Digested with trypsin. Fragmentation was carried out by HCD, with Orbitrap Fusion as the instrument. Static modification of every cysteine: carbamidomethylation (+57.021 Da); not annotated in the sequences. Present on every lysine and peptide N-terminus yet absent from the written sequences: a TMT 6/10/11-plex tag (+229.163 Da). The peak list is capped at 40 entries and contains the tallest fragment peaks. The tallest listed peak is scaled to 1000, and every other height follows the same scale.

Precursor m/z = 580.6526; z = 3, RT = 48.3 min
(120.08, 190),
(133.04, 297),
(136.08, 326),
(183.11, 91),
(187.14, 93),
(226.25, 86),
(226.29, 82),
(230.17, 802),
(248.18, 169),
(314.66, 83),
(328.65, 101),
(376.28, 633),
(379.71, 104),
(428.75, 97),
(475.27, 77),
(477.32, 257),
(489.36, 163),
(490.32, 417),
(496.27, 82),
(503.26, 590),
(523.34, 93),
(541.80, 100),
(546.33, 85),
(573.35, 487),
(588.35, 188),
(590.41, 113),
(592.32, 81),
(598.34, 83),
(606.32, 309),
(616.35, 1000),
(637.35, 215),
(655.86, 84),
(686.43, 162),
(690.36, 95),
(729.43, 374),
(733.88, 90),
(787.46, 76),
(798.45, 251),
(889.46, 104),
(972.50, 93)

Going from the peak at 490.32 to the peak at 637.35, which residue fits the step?
The gap amounts to 147.03; the matching residue is methionine (M) with oxidation at residue mass 147.04.

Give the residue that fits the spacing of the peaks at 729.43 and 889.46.
That is a gap of 160.03, so it matches cysteine (C) with carbamidomethylation (residue mass 160.03).

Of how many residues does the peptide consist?
The peptide has 11 residues.

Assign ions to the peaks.
376.28 is y1 +K, 490.32 is y2 +N, 637.35 is y3 +M(+15.99), 503.26 is b3 +DGT, 616.35 is b4 +I, 729.43 is b5 +L, 889.46 is b6 +C, 573.35 is y3-CH4SO, 686.43 is y4-CH4SO, 598.34 is b4-H2O, 972.50 is b7-H2O, 475.27 is a3, 588.35 is a4, 133.04 is immonium C(cam), 230.17 is intact tag

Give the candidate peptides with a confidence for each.
DGTILCTLM(+15.99)NK, very strong, 99%